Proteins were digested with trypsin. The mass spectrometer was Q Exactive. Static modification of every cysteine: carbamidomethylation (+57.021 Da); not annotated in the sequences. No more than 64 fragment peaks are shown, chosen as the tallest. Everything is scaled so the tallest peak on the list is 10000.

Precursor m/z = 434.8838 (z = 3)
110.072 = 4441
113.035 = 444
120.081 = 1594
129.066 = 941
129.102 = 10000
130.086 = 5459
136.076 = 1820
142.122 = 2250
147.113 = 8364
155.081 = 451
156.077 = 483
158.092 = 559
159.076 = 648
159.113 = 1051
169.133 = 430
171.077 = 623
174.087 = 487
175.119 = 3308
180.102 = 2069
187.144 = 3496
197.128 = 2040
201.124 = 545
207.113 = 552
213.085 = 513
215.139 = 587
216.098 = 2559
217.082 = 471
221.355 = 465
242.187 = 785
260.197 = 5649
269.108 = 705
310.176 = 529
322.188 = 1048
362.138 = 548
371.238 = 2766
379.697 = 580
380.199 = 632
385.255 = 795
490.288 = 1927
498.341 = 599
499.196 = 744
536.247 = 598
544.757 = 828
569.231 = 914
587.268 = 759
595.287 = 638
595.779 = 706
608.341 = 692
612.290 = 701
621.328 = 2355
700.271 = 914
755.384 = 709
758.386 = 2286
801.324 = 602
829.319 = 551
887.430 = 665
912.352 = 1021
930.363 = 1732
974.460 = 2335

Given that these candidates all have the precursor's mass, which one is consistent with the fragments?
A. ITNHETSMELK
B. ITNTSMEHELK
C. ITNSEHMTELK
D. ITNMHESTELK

ITNSEHMTELK, option C.

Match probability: 99%
Peaks accounted for: y1 at 147.113 | y2 at 260.197 | y4 at 490.288 | y5 at 621.328 | y6 at 758.386 | y6^2 at 379.697 | y7 at 887.430 | y8 at 974.460 | y9^2 at 544.757 | b2 at 215.139 | y1-H2O at 129.102 | y1-NH3 at 130.086 | y2-H2O at 242.187 | y9-NH3^2 at 536.247 | b2-H2O at 197.128 | a2 at 187.144 | internal-TN at 216.098 | internal-SE at 217.082 | internal-HM at 269.108 | internal-MTE at 362.138 | internal-EHMT at 499.196 | H immonium at 110.072